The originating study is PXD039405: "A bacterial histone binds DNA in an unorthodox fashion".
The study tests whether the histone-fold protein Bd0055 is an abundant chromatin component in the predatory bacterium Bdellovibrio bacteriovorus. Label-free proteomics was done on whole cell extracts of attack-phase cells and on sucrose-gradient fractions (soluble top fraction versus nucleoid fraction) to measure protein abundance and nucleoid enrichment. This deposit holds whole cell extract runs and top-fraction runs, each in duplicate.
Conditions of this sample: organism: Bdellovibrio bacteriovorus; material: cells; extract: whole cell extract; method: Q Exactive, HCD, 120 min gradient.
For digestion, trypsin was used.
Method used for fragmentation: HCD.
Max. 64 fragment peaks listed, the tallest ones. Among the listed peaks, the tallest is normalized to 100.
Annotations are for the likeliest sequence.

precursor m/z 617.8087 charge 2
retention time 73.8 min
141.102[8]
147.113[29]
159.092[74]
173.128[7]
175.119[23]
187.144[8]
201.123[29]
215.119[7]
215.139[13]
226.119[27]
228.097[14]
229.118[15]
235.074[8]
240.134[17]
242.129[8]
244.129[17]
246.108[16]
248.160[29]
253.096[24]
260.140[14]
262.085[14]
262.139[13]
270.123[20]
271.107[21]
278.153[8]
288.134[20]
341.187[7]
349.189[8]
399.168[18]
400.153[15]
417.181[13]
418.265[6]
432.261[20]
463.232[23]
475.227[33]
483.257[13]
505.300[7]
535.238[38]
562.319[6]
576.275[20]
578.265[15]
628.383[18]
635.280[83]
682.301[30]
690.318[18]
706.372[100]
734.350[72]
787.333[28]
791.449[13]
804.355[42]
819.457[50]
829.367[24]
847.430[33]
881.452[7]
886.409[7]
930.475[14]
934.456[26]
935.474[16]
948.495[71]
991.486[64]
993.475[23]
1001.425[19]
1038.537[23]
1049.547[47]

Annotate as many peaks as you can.
147.113 (y1), 278.153 (y2), 349.189 (y3), 463.232 (y4), 578.265 (y5), 635.280 (y6), 734.350 (y7), 847.430 (y8), 934.456 (y9), 991.486 (y10), 244.129 (b3), 226.119 (b3-H2O), 483.257 (b6-H2O)

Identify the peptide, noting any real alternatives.
GSVGSLVGDNAMK, 99%

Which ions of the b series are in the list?
b3.

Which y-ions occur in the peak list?
y1, y2, y3, y4, y5, y6, y7, y8, y9 and y10.

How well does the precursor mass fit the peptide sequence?
Theoretical m/z 617.8084; mass error +0.4 ppm.